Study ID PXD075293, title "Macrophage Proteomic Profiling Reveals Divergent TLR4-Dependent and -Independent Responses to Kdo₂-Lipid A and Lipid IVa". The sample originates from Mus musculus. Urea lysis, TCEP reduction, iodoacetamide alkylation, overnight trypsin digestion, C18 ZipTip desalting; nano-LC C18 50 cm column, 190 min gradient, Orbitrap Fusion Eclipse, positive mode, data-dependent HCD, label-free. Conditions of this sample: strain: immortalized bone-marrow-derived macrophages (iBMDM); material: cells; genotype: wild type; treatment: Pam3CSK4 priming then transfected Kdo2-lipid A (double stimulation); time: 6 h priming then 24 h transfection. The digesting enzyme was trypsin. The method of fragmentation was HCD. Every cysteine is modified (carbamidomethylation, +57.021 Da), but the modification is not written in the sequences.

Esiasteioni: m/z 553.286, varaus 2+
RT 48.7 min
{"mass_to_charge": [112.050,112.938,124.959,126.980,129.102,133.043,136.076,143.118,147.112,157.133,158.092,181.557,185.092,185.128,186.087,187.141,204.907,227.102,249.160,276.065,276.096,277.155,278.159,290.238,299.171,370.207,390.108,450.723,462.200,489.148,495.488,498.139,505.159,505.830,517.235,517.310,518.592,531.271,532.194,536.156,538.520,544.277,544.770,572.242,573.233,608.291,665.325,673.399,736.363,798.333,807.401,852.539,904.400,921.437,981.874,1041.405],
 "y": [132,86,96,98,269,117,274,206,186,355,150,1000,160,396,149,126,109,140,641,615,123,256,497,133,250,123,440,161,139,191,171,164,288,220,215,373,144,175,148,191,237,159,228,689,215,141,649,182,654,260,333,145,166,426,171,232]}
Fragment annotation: y7 = 736.363; y6 = 665.325; y9 = 921.437; b2 = 185.128; a2 = 157.133; y8 = 807.401; y1-H2O = 129.102; b3 = 299.171; p-NH3++ = 544.770; y1 = 147.112; p-H2O++ = 544.277; internal FNAE = 462.200; b4 = 370.207
Assignment: LANAAGFNAEK 99%
Modifications: none
Formula: C48H76N14O16
Monoisotopic mass: 1104.5564 Da
Share of listed intensity explained: 29%
Cleavages seen: 5 of 10
Protein: Purine nucleoside phosphorylase LACC1 (Lacc1, Q8BZT9)
Protein positions: 232-242
Observed mass: 1104.557 Da
Order taken from the database: L1-A2, G6-E10
Probable second peptide in the scan: RGDGADPEGEGVTLQR (3+, m/z 552.94): y4 = 517.310; b6 = 572.242; y6 = 673.399; b8 = 798.333